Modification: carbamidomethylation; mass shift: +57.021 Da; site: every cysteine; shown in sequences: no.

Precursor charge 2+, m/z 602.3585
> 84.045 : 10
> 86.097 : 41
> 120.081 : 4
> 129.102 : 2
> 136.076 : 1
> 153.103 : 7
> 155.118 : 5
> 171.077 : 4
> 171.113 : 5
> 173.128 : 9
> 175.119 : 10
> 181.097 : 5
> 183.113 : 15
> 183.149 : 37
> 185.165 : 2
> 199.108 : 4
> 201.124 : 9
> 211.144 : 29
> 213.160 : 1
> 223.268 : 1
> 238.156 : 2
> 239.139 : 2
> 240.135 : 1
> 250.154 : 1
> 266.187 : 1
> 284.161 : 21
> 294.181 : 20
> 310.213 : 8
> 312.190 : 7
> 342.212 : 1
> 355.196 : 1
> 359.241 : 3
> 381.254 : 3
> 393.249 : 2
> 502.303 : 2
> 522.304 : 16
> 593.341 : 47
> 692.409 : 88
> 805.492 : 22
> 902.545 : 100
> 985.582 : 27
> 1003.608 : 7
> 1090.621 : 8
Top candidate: LSTPIVAYALR
Conf.: 99%
Mods: none; Chemical formula: C56H94N14O15; Precursor error: +0.1 ppm; Share of listed intensity explained: 91%; From protein: Aspartokinase (thrA, A0A060HPC4); Position in protein: 131-141; Organism: Nitrososphaera viennensis; Observed mass: 1202.702 Da; Order taken from the database: A9-L10
Marked peaks:
| m/z | ion |
|---|---|
| 86.097 | imm(L/I) |
| 136.076 | imm(Y) |
| 171.113 | internal VA |
| 173.128 | a2 |
| 175.119 | y1 |
| 181.097 | internal TP-18 |
| 183.113 | b2-18 |
| 183.149 | internal PI-28 |
| 185.165 | internal IV-28 |
| 199.108 | internal TP |
| 201.124 | b2 |
| 211.144 | internal PI |
| 213.160 | internal IV |
| 284.161 | b3-18 |
| 294.181 | internal TPI-18 |
| 310.213 | internal PIV |
| 312.190 | internal TPI |
| 342.212 | y3-17 |
| 359.241 | y3 |
| 502.303 | y9^2 |
| 522.304 | y4 |
| 593.341 | y5 |
| 692.409 | y6 |
| 805.492 | y7 |
| 902.545 | y8 |
| 985.582 | y9-18 |
| 1090.621 | y10 |

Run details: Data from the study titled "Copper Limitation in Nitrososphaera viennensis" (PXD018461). The sample material stems from Nitrososphaera viennensis EN76. Sample conditions: strain: EN76; material: cells; treatment: copper limitation (TETA chelator); time: 13 days; extract: TRIzol protein extract. Enzyme used for proteolysis: trypsin. The instrument used was Q Exactive Plus. Charge deconvolution was applied to those fragments whose charge was readable.